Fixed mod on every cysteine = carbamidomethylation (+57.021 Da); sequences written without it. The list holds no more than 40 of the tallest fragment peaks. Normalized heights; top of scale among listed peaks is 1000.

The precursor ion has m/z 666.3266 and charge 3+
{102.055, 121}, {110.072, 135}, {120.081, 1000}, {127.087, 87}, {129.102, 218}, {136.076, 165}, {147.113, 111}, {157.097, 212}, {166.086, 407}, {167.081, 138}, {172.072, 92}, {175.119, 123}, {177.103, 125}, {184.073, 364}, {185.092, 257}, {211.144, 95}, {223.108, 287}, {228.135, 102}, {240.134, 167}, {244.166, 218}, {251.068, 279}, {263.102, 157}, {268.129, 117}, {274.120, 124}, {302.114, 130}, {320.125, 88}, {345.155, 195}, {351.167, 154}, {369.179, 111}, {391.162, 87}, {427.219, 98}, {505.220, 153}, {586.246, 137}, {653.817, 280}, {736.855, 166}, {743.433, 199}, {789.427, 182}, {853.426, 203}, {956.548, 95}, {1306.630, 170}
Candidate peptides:
1) SPLENLSEHLADPSVANGF (probable)
Modified residues: none
Elemental formula: C87H133N23O31
Calculated mass: 1995.9538 Da
Bonds covered: 5 of 18
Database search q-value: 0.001
Organism: Chlorella vulgaris
Cleavage: one end was not made by the enzyme
Assigned peaks:
{102.055, 121} (imm E), {110.072, 135} (imm H), {120.081, 1000} (imm F), {127.087, 87} (none), {129.102, 218} (none), {136.076, 165} (none), {147.113, 111} (none), {157.097, 212} (a2), {166.086, 407} (y1), {167.081, 138} (b2-H2O), {172.072, 92} (int NG), {175.119, 123} (none), {177.103, 125} (none), {184.073, 364} (none), {185.092, 257} (b2), {211.144, 95} (int PL), {223.108, 287} (y2), {228.135, 102} (int NL), {240.134, 167} (none), {244.166, 218} (none), {251.068, 279} (none), {263.102, 157} (none), {268.129, 117} (none), {274.120, 124} (none), {302.114, 130} (none), {320.125, 88} (y3-NH3), {345.155, 195} (none), {351.167, 154} (none), {369.179, 111} (none), {391.162, 87} (y4-NH3), {427.219, 98} (b4), {505.220, 153} (none), {586.246, 137} (none), {653.817, 280} (b12^2), {736.855, 166} (b14-H2O^2), {743.433, 199} (none), {789.427, 182} (none), {853.426, 203} (none), {956.548, 95} (none), {1306.630, 170} (b12)

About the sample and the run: The sample under study is from Chlorella vulgaris. Recorded for this sample: material: whole cells; treatment: spark discharge; extract: pellet; time: directly processed. Protease used: trypsin. The spectra come from Q Exactive, and fragmentation was by HCD.